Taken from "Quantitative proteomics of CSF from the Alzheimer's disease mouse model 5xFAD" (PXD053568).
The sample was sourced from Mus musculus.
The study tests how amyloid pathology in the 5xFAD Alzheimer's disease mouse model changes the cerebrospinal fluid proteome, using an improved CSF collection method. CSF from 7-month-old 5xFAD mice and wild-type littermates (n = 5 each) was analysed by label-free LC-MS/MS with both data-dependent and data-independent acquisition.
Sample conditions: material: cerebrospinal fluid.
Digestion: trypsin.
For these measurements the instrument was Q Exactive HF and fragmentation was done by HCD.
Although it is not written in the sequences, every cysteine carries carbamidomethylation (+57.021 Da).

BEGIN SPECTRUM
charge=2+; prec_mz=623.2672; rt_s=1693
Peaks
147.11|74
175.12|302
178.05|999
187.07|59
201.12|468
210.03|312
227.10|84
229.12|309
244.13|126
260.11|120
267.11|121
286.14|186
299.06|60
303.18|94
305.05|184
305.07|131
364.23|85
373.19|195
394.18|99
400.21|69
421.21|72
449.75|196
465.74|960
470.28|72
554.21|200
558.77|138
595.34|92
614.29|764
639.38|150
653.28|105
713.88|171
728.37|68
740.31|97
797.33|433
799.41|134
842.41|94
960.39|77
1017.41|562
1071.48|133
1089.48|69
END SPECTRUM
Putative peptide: VEGYGSVCSCK
Estimated confidence: firm, 99%
Modifications: only the fixed ones; Elemental formula: C50H80N14O19S2; Matched intensity: 32%; Cleavages seen: 8 of 10; Protein: Protein O-linked-mannose beta-1,2-N-acetylglucosaminyltransferase 1 (Pomgnt1, Q91X88); Protein's organism: Mus musculus; Residues the ladder does not order: V1-E2, S9-C10
Assigned peaks: {"147.11": "y1", "394.18": "y3", "554.21": "y4", "653.28": "y5", "740.31": "y6", "797.33": "y7", "960.39": "y8", "1017.41": "y9", "229.12": "b2", "286.14": "b3", "201.12": "a2", "244.13": "GSV internal"}